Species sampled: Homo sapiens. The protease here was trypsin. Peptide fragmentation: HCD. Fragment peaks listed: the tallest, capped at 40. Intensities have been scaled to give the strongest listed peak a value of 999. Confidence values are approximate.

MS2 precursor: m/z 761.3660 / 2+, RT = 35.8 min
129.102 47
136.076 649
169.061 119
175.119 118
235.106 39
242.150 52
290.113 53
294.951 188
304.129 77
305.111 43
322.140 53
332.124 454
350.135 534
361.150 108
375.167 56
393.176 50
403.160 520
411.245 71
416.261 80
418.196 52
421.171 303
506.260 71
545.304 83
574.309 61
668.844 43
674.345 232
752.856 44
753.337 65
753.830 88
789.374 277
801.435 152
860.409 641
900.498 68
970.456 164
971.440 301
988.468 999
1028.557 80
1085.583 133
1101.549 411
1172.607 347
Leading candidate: (ac)-SGYAIQADEEQLR
Posterior probability: 99%
Alternative assignments: nothing close
Formula: C64H100N18O25 | Cleavages seen: 9 of 12 | From protein: Nucleoporin p54 (NUP54, Q7Z3B4) | Observed mass: 1520.717 Da | Order taken from the database: S1-Y3, Q11-L12
Assignments:
129.102 47 = none
136.076 649 = Imm-Y
169.061 119 = b2-H2O
175.119 118 = y1
235.106 39 = int(YA)
242.150 52 = int(IQ)
290.113 53 = none
294.951 188 = none
304.129 77 = none
305.111 43 = none
322.140 53 = a3
332.124 454 = b3-H2O
350.135 534 = b3
361.150 108 = none
375.167 56 = none
393.176 50 = a4
403.160 520 = b4-H2O
411.245 71 = none
416.261 80 = y3
418.196 52 = none
421.171 303 = b4
506.260 71 = none
545.304 83 = y4
574.309 61 = none
668.844 43 = none
674.345 232 = y5
752.856 44 = precursor-NH3++
753.337 65 = none
753.830 88 = none
789.374 277 = y6
801.435 152 = none
860.409 641 = y7
900.498 68 = none
970.456 164 = y8-H2O
971.440 301 = y8-NH3
988.468 999 = y8
1028.557 80 = none
1085.583 133 = none
1101.549 411 = y9
1172.607 347 = none